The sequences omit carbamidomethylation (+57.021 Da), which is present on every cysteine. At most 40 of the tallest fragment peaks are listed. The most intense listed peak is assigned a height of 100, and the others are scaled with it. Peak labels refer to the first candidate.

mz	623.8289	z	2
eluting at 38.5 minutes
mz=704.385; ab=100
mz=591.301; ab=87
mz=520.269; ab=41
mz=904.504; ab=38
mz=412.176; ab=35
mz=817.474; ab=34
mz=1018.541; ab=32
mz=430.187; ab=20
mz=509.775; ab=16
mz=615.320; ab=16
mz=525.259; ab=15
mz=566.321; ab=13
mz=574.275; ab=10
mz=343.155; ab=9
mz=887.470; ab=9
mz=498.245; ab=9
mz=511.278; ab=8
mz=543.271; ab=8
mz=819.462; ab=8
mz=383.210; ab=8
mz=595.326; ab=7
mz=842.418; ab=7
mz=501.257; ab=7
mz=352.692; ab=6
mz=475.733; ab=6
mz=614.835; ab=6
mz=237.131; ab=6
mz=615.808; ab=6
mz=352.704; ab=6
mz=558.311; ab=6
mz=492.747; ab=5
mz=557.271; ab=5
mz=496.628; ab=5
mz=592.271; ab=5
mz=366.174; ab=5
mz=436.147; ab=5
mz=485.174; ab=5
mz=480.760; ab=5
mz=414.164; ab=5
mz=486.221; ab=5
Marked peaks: 704.385 is y6 | 591.301 is y5 | 520.269 is y4 | 904.504 is y8 | 412.176 is b4-H2O | 817.474 is y7 | 1018.541 is y9 | 430.187 is b4 | 509.775 is y9++ | 615.320 is parent-NH3++ | 525.259 is b5-H2O | 566.321 is y10++ | 574.275 is y5-NH3 | 343.155 is b3 | 887.470 is y8-NH3 | 543.271 is b5 | 383.210 is y3 | 501.257 is y9-NH3++ | 352.692 is y6++ | 614.835 is parent-H2O++
Leading candidate: DLNSLIAHAHR
Reliability: 0.99
Theoretical neutral mass: 1245.6578 Da | Mass error: -11.7 ppm | Bonds covered: 8 of 10 | Observed mass: 1245.643 Da | Peptide ends: one end was not made by the enzyme | Stretches of unproven order: A9-R11

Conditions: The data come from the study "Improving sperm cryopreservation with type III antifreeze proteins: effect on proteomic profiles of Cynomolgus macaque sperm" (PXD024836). Recorded for this sample: organism: Macaca fascicularis; material: sperm. The protease here was trypsin. MS/MS acquired on timsTOF Pro.